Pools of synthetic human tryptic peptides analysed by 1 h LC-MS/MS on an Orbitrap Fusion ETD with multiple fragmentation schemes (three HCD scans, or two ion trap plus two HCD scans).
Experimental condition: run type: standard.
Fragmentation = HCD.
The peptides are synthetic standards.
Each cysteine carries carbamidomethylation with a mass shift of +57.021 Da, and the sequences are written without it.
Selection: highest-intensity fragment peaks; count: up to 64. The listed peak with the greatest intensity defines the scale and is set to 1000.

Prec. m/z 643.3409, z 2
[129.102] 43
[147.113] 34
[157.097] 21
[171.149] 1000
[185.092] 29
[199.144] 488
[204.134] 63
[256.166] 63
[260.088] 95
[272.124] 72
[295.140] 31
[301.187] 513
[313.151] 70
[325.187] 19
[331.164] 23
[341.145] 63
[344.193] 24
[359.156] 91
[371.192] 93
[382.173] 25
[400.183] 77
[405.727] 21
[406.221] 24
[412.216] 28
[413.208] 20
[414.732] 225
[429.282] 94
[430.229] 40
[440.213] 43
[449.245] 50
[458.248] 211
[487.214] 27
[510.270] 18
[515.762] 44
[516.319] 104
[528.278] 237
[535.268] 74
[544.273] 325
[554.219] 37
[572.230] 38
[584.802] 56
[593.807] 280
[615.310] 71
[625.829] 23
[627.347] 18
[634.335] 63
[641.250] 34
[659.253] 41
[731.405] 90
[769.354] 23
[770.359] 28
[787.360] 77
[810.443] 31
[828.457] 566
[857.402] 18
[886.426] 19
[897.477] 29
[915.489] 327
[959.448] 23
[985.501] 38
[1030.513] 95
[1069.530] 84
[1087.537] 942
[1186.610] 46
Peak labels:
y1	147.113
y2	204.134
y3	301.187
y4	429.282
y5	516.319
y7	731.405
y8	828.457
y8++	414.732
y9	915.489
y9++	458.248
y10	1030.513
y10++	515.762
y11	1087.537
y11++	544.273
y12	1186.610
y12++	593.807
b2	199.144
b3	256.166
b4	371.192
b9	857.402
b10	985.501
y1-H2O	129.102
y6-NH3	627.347
y8-H2O	810.443
y8-H2O++	405.727
y8-NH3++	406.221
y9-H2O	897.477
y9-H2O++	449.245
y11-H2O	1069.530
y11-H2O++	535.268
y12-H2O++	584.802
b5-H2O	440.213
a2	171.149
parent-H2O++	634.335
internal-VG	157.097
internal-SP	185.092
internal-GDS	260.088
internal-VGD	272.124
internal-PSQ-H2O	295.140
internal-PSQ	313.151
internal-QSK	344.193
internal-VGDS	359.156
internal-SPSQ	400.183
internal-PSQSK	528.278
Proposed peptides:
  VVGDSPSQSKPGK | confident
PTMs: none | Formula: C54H92N16O20 | Theoretical neutral mass: 1284.6674 Da | Error: -0.1 ppm | Bonds covered: 11 of 12 | Precursor neutral mass: 1284.667 Da